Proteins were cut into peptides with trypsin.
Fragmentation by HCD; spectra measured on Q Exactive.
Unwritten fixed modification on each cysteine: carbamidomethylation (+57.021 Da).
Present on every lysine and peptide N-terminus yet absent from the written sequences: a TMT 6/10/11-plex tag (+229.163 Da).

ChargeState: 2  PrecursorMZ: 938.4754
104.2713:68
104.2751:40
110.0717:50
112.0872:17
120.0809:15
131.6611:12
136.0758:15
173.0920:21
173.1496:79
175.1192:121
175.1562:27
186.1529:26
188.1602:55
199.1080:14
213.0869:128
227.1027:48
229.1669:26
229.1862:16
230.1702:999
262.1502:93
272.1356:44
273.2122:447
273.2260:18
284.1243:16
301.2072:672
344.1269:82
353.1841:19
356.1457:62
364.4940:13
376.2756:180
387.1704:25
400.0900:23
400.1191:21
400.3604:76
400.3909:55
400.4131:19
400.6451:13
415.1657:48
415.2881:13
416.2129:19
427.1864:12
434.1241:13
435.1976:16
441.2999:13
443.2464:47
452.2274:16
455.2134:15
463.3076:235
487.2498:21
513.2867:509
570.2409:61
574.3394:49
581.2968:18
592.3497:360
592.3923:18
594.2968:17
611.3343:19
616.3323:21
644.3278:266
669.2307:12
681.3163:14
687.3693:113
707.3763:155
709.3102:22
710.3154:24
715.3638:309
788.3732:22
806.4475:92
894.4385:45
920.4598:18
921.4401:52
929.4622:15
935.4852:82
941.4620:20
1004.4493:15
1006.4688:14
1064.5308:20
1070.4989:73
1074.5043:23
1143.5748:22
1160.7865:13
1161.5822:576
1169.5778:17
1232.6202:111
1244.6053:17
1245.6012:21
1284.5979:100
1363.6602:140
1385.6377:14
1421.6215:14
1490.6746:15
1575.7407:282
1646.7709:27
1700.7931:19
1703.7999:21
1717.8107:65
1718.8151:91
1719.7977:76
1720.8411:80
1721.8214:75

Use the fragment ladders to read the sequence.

Precursor record: m/z 938.4754 | charge 2+ | neutral mass 1874.936 Da.

With water plus a proton (19.018) as the starting point, the y ladder from the C-terminus reads:
y1 376.2756: +357.2578 = K(+229.16)
y2 463.3076: +87.0320 = S
y3 592.3497: +129.0421 = E
y4 707.3763: +115.0266 = D
y5 806.4475: +99.0712 = V
y6 935.4852: +129.0377 = E
y7 1064.5308: +129.0456 = E
y8 1161.5822: +97.0514 = P
y9 1232.6202: +71.0380 = A
y10 1363.6602: +131.0400 = M
y12 1575.7407: +212.0805 = a gap that may be D + P (this step gives no order)
MH+ minus the last y ion: 300.20 = A with the terminal +229.16

Start at 1.007 (a proton) and follow the b series from the N-terminus:
b1 301.2072: +300.1999 = A with the terminal +229.16
b3 513.2867: +212.0795 = a gap that may be D + P (this step gives no order)
b4 644.3278: +131.0411 = M
b5 715.3638: +71.0360 = A
b7 941.4620: +226.0982 = a gap that may be E + P (this step gives no order)
b8 1070.4989: +129.0369 = E
b9 1169.5778: +99.0789 = V
b10 1284.5979: +115.0201 = D
From: last b ion; to: whole peptide (MH+ - H2O); difference: 573.34 = residues left unassigned

These singly charged ions give only part of the sequence: A<212.0795>MAPEEVDESK.

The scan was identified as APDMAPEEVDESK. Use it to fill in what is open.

- PD: calculated 212.080, observed 212.0795
Peptide mass: 1874.934 Da (calculated).

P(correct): 99%
What each peak is: int PE-CO 199.1080, int PD 213.0869, int PE 227.1027, tag ion 230.1702, a1 273.2122, b1 301.2072, int PDM 344.1269, int PEE 356.1457, y1 376.2756, int PDMA 415.1657, int PEEV 455.2134, y2 463.3076, b3 513.2867, int PEEVD 570.2409, y3-H2O 574.3394, y8++ 581.2968, y3 592.3497, a4 616.3323, b4 644.3278, a5 687.3693, y4 707.3763, b5 715.3638, y12++ 788.3732, y5 806.4475, precursor-H2O++ 929.4622, y6 935.4852, b7 941.4620, y7 1064.5308, b8 1070.4989, y8-H2O 1143.5748, y8 1161.5822, b9 1169.5778, y9 1232.6202, b10 1284.5979, y10 1363.6602, y12 1575.7407